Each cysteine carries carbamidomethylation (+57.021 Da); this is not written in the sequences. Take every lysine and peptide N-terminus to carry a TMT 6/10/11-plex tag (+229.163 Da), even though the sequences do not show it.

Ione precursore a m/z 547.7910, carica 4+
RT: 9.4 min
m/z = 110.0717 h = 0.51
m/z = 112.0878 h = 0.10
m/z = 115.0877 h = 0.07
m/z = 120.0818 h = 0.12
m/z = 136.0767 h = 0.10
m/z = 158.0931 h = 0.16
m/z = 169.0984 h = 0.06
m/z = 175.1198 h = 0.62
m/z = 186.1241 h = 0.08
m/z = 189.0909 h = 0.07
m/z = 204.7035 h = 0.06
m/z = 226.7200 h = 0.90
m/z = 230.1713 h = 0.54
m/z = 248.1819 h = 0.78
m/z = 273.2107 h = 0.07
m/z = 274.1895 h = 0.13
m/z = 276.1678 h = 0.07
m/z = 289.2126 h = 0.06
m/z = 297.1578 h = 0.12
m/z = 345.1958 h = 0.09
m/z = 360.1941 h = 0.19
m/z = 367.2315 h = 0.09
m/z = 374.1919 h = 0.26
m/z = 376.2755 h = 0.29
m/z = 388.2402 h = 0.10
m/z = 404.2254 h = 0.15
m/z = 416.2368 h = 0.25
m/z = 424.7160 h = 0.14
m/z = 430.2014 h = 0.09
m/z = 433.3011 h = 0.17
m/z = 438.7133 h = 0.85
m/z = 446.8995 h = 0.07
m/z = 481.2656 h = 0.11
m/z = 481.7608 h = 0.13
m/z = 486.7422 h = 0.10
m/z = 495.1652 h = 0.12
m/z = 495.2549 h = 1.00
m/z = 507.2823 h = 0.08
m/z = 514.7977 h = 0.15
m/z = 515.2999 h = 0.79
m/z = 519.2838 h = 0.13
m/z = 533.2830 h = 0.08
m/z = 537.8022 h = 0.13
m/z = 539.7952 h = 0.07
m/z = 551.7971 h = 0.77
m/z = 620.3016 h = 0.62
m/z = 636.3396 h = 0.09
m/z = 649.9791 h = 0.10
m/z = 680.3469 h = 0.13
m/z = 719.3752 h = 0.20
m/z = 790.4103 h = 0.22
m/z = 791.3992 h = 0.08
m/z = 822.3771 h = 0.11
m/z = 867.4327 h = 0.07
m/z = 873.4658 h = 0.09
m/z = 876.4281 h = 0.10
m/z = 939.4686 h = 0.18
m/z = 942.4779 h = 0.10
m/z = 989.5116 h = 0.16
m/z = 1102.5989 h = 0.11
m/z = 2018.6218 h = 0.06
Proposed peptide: EHNHELLPAQAVSEQTR
Reliability: near certain
Modifications: only the fixed ones; Monoisotopic mass: 2187.1235 Da; Matched intensity: 52%; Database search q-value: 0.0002; Stretches of unproven order: E1-H4, P8-Q10, S13-E14
Ions assigned: 495.2549 = b6 2+, 438.7133 = b5 2+, 551.7971 = b7 2+, 620.3016 = y5, 175.1198 = y1, 230.1713 = cleaved tag, 110.0717 = Imm-H, 374.1919 = b4 2+, 790.4103 = y7, 719.3752 = y6, 360.1941 = y6 2+, 158.0931 = y1-NH3, 989.5116 = b6, 404.2254 = y3, 297.1578 = int(PAQ), 1102.5989 = b7, 112.0878 = Imm-R-NH3, 486.7422 = b6-NH3 2+, 876.4281 = b5, 430.2014 = b5-NH3 2+, 276.1678 = y2, 169.0984 = int(PA)

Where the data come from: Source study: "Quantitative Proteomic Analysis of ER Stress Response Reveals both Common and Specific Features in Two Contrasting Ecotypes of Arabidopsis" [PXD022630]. The sample material stems from Arabidopsis thaliana. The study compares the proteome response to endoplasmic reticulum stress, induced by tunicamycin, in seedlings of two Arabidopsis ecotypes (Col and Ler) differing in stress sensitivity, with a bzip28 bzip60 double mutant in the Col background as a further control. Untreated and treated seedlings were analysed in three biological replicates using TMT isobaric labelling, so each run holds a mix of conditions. The sample: material: whole seedlings. Proteolytic enzyme: trypsin. Spectra from Q Exactive, fragmentation method HCD.